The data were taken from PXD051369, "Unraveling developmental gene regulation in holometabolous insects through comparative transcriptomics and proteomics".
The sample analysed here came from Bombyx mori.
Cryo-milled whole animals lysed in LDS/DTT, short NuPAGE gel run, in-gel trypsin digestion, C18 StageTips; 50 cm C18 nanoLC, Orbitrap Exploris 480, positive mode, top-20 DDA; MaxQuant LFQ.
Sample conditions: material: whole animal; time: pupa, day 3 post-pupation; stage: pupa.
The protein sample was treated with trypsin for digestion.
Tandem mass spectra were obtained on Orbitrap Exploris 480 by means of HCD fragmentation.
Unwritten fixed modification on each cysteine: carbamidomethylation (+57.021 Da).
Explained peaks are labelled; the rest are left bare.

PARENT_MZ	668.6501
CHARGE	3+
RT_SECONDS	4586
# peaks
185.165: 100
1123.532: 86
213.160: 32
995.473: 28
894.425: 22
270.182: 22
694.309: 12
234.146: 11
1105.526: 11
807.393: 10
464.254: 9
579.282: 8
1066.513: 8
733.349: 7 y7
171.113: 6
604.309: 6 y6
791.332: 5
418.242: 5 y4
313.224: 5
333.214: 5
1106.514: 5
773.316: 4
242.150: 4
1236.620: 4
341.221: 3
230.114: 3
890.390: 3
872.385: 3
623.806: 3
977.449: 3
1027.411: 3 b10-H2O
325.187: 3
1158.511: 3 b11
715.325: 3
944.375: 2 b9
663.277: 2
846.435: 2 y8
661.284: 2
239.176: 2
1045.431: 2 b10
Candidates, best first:
1. DGDAVHGEYTLLEADGSVR | 90%
Mods: none | Molecular formula: C84H130N24O33 | Calculated mass: 2002.9232 Da | Bond coverage: 6 of 18 | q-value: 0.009 | Measured neutral mass: 2002.928 Da